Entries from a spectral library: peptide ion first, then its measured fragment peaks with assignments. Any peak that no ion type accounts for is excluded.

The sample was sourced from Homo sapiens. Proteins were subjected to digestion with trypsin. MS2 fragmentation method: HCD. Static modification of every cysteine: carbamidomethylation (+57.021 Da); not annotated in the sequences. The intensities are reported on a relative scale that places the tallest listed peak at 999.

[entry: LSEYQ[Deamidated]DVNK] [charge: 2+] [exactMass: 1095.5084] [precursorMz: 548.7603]
       m/e  Rel. Int. assignment
================================
   129.102        229      y1-18
   130.086         47      y1-17
   136.076        168      imm Y
   147.113         62         y1
   173.129        900         a2
   183.113        445      b2-18
   189.087        135 internal-SE-28
   199.071        168 internal-SE-18
   201.123        857         b2
   217.082        164 internal-SE
   244.129         76      y2-17
   261.156        584         y2
   275.102        138 internal-EY-18
   293.113         41 internal-EY
   312.155        466      b3-18
   330.165        147         b3
   360.223        241         y3
   380.146         60 internal-SEY
   408.141         45 internal-YQ[Deamidated]D
   475.252        518         y4
   586.282        130      y5-18
   604.292        369         y5
   767.357        999         y6
   878.392        231      y7-18
   896.404        921         y7
   983.431        793         y8
Reliability: 99%